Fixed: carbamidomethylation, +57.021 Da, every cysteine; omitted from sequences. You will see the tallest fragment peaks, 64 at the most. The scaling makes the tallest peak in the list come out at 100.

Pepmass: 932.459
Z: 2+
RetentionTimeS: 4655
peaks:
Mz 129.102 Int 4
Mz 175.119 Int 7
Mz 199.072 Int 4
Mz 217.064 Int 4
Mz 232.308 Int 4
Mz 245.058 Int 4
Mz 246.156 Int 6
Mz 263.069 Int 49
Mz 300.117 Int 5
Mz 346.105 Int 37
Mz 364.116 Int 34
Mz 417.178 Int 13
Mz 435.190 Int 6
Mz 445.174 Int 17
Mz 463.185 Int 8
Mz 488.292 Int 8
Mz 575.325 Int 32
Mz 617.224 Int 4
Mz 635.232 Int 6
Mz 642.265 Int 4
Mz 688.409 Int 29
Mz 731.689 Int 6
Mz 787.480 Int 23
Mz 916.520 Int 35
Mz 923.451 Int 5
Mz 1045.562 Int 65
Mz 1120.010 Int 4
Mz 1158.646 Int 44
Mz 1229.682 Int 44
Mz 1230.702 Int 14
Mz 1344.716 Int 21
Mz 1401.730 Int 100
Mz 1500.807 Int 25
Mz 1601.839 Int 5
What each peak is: 175.119 -> y1, 246.156 -> y2, 488.292 -> y3, 575.325 -> y4, 688.409 -> y5, 787.480 -> y6, 916.520 -> y7, 1045.562 -> y8, 1158.646 -> y9, 1229.682 -> y10, 1344.716 -> y11, 1401.730 -> y12, 1500.807 -> y13, 1601.839 -> y14, 263.069 -> b2, 364.116 -> b3, 463.185 -> b4, 635.232 -> b6, 199.072 -> b2-CH4SO, 245.058 -> b2-H2O, 300.117 -> b3-CH4SO, 346.105 -> b3-H2O, 445.174 -> b4-H2O, 617.224 -> b6-H2O, 435.190 -> a4, 923.451 -> prec-H2O++
Potential peptides:
  M[+15.9949]DTVGDALEEVLSK[+114.0429]AR	near certain, 99%
Mods: oxidation on M1 and a diglycine remnant of ubiquitin on K14; Monoisotopic mass: 1862.9044 Da; Matched intensity: 92%; Bond coverage: 14 of 15; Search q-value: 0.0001; Source protein: Growth arrest and DNA damage-inducible protein GADD45 alpha (Gadd45a, P48316); Position in protein: 16-31; Order not shown by the fragments: M1-D2

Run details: Sample source (organism): Mus musculus. Peptides were generated by digestion with trypsin. Tandem mass spectra were obtained on Q Exactive by means of HCD fragmentation.